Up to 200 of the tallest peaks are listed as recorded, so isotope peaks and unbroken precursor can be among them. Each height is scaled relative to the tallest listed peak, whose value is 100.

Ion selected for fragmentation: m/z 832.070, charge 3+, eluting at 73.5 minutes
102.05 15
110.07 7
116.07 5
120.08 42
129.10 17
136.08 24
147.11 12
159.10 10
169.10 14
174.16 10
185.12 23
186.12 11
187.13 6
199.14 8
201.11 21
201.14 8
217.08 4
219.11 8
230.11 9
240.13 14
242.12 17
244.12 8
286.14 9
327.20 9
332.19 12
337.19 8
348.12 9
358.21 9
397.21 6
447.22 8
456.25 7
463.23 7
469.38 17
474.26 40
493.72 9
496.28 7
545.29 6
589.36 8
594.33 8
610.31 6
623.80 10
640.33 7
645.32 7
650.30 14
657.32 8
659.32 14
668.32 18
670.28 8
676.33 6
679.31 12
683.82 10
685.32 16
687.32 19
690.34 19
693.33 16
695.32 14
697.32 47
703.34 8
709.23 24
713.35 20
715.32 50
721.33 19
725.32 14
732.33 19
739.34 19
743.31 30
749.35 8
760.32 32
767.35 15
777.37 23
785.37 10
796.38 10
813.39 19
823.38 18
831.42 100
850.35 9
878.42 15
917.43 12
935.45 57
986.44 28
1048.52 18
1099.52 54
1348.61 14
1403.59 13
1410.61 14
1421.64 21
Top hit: SPEHMIQYLFAELGTSGSVDGQK
P(correct): 99%
Also possible: -
Chemical formula: C109H168N28O37S
Calculated mass: 2493.1846 Da
Explained intensity: 35%
Cleavages seen: 14 of 22
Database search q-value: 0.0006
Residues the ladder does not order: S1-I6, G17-V19, G21-Q22
Marked peaks: 147.11 [y(1)]; 332.19 [y(3)]; 447.22 [y(4)]; 690.34 [y(7)]; 777.37 [y(8)]; 878.42 [y(9)]; 935.45 [y(10)]; 1048.52 [y(11)]; 695.32 [b(6)]; 823.38 [b(7)]; 986.44 [b(8)]; 493.72 [b(8)++]; 1099.52 [b(9)]; 623.80 [b(10)++]; 659.32 [b(11)++]; 129.10 [y(1)-H2O]; 917.43 [y(10)-H2O]; 650.30 [b(11)-H2O++]; 715.32 [b(12)-NH3++]; 286.14 [a(3)]; 102.05 [imm E]; 110.07 [imm H]; 120.08 [imm F]; 136.08 [imm Y]

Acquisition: The proteins underwent trypsin digestion.